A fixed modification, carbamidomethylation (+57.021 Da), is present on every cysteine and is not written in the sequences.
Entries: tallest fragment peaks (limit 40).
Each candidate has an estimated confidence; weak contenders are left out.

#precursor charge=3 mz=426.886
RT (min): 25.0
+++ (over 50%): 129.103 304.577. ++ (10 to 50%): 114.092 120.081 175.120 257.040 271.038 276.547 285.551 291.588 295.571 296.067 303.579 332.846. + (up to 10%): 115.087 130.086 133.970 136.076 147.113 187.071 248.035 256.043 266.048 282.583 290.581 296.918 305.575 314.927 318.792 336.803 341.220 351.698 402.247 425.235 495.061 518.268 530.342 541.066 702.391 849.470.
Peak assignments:
175.120 y1
402.247 y3
530.342 y4
702.391 y6
351.698 y6(2+)
849.470 y7
425.235 y7(2+)
518.268 y9(2+)
120.081 immonium F
Likeliest peptide: DKGEFGDKNIR
Probability correct: 0.99
Other contenders: none close
Molecular formula: C54H87N17O19; Calculated mass: 1277.6364 Da; Explained intensity: 17%; Backbone bonds with an ion: 6 of 10; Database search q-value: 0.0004

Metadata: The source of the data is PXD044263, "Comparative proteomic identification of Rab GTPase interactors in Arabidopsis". Sample: Arabidopsis thaliana. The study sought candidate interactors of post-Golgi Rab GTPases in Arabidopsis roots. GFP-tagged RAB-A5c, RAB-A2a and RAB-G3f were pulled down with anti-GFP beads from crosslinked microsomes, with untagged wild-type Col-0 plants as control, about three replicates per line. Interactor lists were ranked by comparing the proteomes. Sample details: strain: Col-0; material: roots; treatment: naphthyl acetic acid; dose: 5 µM; time: 3 days after treatment (17 days growth); medium: 0.3x Murashige and Skoog, 1% sucrose, liquid; extract: anti-GFP co-immunoprecipitation of crosslinked microsomes. Protease for the digest: trypsin. Instrument for these spectra: Q Exactive.